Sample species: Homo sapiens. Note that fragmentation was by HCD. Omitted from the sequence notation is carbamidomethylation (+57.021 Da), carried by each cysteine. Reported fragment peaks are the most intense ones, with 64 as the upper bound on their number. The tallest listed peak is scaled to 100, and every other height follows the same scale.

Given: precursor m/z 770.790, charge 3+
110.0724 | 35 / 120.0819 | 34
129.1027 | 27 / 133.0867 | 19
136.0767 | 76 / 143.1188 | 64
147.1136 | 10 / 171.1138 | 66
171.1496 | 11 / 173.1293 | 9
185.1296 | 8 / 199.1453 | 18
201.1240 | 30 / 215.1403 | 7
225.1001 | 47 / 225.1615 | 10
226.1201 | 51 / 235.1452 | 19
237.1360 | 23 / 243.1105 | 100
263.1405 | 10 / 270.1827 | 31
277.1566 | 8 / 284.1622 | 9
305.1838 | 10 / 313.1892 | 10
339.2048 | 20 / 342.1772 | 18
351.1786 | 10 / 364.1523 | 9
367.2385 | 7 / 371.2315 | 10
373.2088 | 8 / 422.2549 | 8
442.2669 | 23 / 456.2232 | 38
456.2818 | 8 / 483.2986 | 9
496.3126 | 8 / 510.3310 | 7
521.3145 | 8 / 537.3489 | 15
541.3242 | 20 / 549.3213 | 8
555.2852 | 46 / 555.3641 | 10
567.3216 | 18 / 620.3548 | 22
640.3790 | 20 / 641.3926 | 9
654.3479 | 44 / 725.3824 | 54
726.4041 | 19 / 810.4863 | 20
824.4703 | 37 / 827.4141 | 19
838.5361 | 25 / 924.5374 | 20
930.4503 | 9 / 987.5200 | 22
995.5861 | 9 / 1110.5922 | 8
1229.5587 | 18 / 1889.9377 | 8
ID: AVVTGLLALSTLALYVAVVNVHS, probability 0.99
Modified residues: none
Intensity explained: 64%
Backbone bonds with an ion: 13 of 22
Source protein: BOS complex subunit TMEM147 (TMEM147, Q9BVK8)
Residues: 202-224
Observed mass: 2309.348 Da
Residues the ladder does not order: A1-V2, G5-L6, L7-L9, S10-L14, H22-S23
Peak identities:
110.0724 | 35 (imm(H)) / 120.0819 | 34 (none)
129.1027 | 27 (none) / 133.0867 | 19 (none)
136.0767 | 76 (imm(Y)) / 143.1188 | 64 (a2)
147.1136 | 10 (none) / 171.1138 | 66 (b2)
171.1496 | 11 (internal VV-CO) / 173.1293 | 9 (internal VT-CO)
185.1296 | 8 (internal LA) / 199.1453 | 18 (internal VV)
201.1240 | 30 (internal VT) / 215.1403 | 7 (internal TL)
225.1001 | 47 (y2-H2O) / 225.1615 | 10 (none)
226.1201 | 51 (none) / 235.1452 | 19 (internal YV-CO)
237.1360 | 23 (internal VH) / 243.1105 | 100 (y2)
263.1405 | 10 (internal YV) / 270.1827 | 31 (b3)
277.1566 | 8 (internal LY) / 284.1622 | 9 (none)
305.1838 | 10 (none) / 313.1892 | 10 (internal VVN)
339.2048 | 20 (none) / 342.1772 | 18 (y3)
351.1786 | 10 (internal NVH) / 364.1523 | 9 (none)
367.2385 | 7 (none) / 371.2315 | 10 (b4)
373.2088 | 8 (internal ALST) / 422.2549 | 8 (none)
442.2669 | 23 (none) / 456.2232 | 38 (y4)
456.2818 | 8 (none) / 483.2986 | 9 (none)
496.3126 | 8 (none) / 510.3310 | 7 (none)
521.3145 | 8 (none) / 537.3489 | 15 (none)
541.3242 | 20 (b6) / 549.3213 | 8 (none)
555.2852 | 46 (y5) / 555.3641 | 10 (none)
567.3216 | 18 (none) / 620.3548 | 22 (none)
640.3790 | 20 (none) / 641.3926 | 9 (none)
654.3479 | 44 (y6) / 725.3824 | 54 (y7)
726.4041 | 19 (none) / 810.4863 | 20 (none)
824.4703 | 37 (y8) / 827.4141 | 19 (none)
838.5361 | 25 (b9) / 924.5374 | 20 (none)
930.4503 | 9 (none) / 987.5200 | 22 (y9)
995.5861 | 9 (none) / 1110.5922 | 8 (none)
1229.5587 | 18 (none) / 1889.9377 | 8 (none)